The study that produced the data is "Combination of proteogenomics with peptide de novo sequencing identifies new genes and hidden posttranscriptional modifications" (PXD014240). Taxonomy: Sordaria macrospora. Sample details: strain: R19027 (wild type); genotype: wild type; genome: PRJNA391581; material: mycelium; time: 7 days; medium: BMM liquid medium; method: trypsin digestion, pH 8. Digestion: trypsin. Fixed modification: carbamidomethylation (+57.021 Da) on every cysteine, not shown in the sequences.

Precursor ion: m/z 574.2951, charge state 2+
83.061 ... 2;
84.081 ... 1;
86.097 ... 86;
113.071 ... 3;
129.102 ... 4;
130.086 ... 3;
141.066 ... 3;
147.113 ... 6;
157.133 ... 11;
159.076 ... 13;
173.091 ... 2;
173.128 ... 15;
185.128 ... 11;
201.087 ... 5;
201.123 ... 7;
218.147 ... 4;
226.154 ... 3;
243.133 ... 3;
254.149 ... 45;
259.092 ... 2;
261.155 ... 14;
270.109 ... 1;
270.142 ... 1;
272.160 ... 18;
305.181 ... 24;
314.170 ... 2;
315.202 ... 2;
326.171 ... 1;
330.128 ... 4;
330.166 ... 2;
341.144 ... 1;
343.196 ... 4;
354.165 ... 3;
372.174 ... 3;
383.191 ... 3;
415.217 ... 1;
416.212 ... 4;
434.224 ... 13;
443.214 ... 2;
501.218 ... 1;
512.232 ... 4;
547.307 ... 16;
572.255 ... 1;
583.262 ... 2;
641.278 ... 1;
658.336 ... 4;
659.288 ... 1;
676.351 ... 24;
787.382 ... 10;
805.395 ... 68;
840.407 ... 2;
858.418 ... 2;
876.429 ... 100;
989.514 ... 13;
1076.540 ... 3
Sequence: ASLAEELESAK, 99%
Mass error: -1.0 ppm
Intensity explained: 90%
Bond coverage: 10 of 10
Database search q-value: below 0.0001
From protein: Uncharacterized protein (SMACR_03465, A0A8S8ZXP4)
Protein positions: 854-864
Measured neutral mass: 1146.576 Da
Order not shown by the fragments: none
Peak assignments: 147.113 = y1; 218.147 = y2; 305.181 = y3; 434.224 = y4; 547.307 = y5; 676.351 = y6; 805.395 = y7; 876.429 = y8; 989.514 = y9; 1076.540 = y10; 159.076 = b2; 272.160 = b3; 343.196 = b4; 129.102 = y1-18; 130.086 = y1-17; 201.123 = y2-17; 416.212 = y4-18; 658.336 = y6-18; 330.166 = y6-17^2+; 787.382 = y7-18; 858.418 = y8-18; 141.066 = b2-18; 254.149 = b3-18; 315.202 = a4; 157.133 = internal LA-28; 173.091 = internal AE-28; 185.128 = internal LA; 201.087 = internal AE; 243.133 = internal EL; 259.092 = internal EE; 314.170 = internal LAE; 330.128 = internal AEE; 354.165 = internal EEL-18; 372.174 = internal EEL; 443.214 = internal LAEE; 501.218 = internal EELE; 84.081 = imm(K-17); 86.097 = imm(L/I)